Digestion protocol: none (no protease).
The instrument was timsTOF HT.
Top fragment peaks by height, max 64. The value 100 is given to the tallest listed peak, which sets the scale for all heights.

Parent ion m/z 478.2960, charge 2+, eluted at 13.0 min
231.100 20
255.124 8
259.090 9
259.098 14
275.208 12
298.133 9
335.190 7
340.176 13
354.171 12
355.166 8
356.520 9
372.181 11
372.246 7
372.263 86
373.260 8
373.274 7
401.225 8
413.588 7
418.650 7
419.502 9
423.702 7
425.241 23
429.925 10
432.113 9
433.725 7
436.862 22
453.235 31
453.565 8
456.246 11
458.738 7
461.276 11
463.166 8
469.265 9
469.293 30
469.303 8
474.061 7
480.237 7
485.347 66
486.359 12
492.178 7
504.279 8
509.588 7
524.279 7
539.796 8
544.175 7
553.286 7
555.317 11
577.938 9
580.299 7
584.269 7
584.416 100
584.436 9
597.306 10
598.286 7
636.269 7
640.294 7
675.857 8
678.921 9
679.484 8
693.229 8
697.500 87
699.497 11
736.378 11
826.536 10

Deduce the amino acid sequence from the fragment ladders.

The precursor is at m/z 478.2960, its charge is 2+, and its neutral mass is 954.577 Da.

Stepping through the y ions from the C-terminus, beginning from water plus a proton (19.018):
y2 275.208: +256.190 = a mass that would fit K + K
y3 372.263: +97.055 = P
y4 485.347: +113.084 = L/I
y5 584.416: +99.069 = V
y6 697.500: +113.084 = L/I
y7 826.536: +129.036 = E
Gap between the last y ion and the whole peptide (MH+): 129.05 = E

b ions read from the N-terminal end; the starting point is a proton (1.007):
b2 259.090: +258.083 = a mass that would fit E + E
b3 372.181: +113.091 = L/I

Partial sequence: EELVLP(256.190 Da). Any L could be I.

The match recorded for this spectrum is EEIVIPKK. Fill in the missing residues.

- KK: calculated 256.190, observed 256.190
Calculated mass 954.575 Da; observed 954.577 Da.

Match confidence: confident, 99%
Marked peaks:
* 275.208 = y2
* 372.263 = y3
* 485.347 = y4
* 584.416 = y5
* 697.500 = y6
* 826.536 = y7
* 259.090 = b2
* 372.181 = b3
* 354.171 = b3-H2O
* 453.235 = b4-H2O
* 231.100 = a2
* 469.293 = parent-H2O(2+)